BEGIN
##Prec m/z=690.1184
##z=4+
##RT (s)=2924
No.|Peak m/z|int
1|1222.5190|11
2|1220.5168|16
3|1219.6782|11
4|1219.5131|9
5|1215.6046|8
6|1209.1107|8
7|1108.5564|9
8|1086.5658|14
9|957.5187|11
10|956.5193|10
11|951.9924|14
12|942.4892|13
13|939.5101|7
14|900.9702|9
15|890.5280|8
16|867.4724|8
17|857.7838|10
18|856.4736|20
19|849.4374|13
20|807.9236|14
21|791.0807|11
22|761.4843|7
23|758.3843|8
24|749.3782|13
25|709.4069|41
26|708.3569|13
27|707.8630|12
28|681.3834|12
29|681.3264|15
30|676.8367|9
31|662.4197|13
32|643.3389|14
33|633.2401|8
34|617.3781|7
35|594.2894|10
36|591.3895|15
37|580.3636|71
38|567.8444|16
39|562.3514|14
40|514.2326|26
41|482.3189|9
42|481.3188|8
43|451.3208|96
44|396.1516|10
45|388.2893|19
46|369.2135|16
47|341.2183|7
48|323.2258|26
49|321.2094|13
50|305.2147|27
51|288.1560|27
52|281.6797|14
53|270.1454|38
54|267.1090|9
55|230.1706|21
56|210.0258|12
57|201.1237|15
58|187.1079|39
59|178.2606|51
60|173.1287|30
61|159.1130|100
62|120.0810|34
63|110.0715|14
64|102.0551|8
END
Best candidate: SVTVTQK(tmtpro)VEEHEETFEEK(tmtpro), probability 0.99
Mods: a TMTpro tag on K7 and a TMTpro tag on K18; Elemental formula: C108[13C]14H195N25[15N]4O42; Calculated monoisotopic mass: 2756.4366 Da; Mass error: +2.9 ppm; Intensity explained: 61%; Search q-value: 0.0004; Protein: Neurofilament medium polypeptide (Nefm, P08553); Protein positions: 808-825
What each peak is:
159.1130,a2
451.3208,y1
580.3636,y2
709.4069,y3
187.1079,b2
270.1454,b3-H2O
120.0810,immonium F
173.1287,VT-CO internal
305.2147,tag ion
288.1560,b3
856.4736,y4
369.2135,b4-H2O
201.1237,VT internal
1086.5658,y6
562.3514,y2-H2O
110.0715,immonium H
281.6797,y2-H2O^2+
942.4892,b14-H2O^2+
662.4197,TQK(tmtpro) internal
957.5187,y5
791.0807,y14^3+
857.7838,y16^3+
396.1516,EEH internal
676.8367,y8^2+
267.1090,EH internal
900.9702,b13^2+
102.0551,immonium E
1215.6046,y7
761.4843,VTQK(tmtpro) internal
939.5101,y5-H2O

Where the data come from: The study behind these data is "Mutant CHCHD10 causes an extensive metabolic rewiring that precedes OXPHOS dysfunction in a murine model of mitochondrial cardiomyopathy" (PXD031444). Derived from Mus musculus. Sample details: material: heart. Digest: trypsin. The instrument was Orbitrap Fusion Lumos, and the fragmentation method was HCD.